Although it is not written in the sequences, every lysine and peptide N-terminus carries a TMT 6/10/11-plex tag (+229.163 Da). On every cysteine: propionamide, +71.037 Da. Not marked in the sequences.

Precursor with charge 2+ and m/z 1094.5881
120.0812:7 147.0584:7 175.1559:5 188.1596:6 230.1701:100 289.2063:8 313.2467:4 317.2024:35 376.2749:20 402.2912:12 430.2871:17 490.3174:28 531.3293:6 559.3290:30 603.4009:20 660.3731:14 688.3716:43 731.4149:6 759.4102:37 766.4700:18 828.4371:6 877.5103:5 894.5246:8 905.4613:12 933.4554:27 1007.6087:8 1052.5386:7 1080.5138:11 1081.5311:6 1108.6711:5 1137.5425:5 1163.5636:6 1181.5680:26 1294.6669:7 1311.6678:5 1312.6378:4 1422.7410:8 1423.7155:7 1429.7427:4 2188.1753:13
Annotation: 376.2749 is y1, 490.3174 is y2, 603.4009 is y3, 766.4700 is y4, 894.5246 is y5, 1007.6087 is y6, 1108.6711 is y7, 317.2024 is b1, 430.2871 is b2, 559.3290 is b3, 688.3716 is b4, 759.4102 is b5, 933.4554 is b6, 1080.5138 is b7, 1181.5680 is b8, 1294.6669 is b9, 877.5103 is y5-NH3, 1163.5636 is b8-H2O, 289.2063 is a1, 402.2912 is a2, 531.3293 is a3, 660.3731 is a4, 731.4149 is a5, 905.4613 is a6, 2188.1753 is prec, 120.0812 is F immonium, 230.1701 is cleaved tag
Rank 1: SIEEACFTLQYLNK (99%)
Modifications: only the fixed ones | Formula: C93[13C]8H160N20[15N]2O29S | Theoretical neutral mass: 2187.1651 Da | Explained intensity: 88% | Backbone bonds with an ion: 13 of 13 | Protein match: Microtubule-associated protein 1B (Map1b, P14873) | Neutral mass: 2187.162 Da | Order not fixed by the main ion series: none

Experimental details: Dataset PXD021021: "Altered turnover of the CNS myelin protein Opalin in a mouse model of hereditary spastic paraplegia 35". Sample: Mus musculus. Recorded for this sample: material: brain myelin; mixed conditions: wild type and FA2H knockout at 6, 13 and 17 months. Proteolytic enzyme: trypsin. Spectra from LTQ Orbitrap Velos. The peak lists were processed by MaxQuant, which moves fragments of known charge to their 1+ m/z.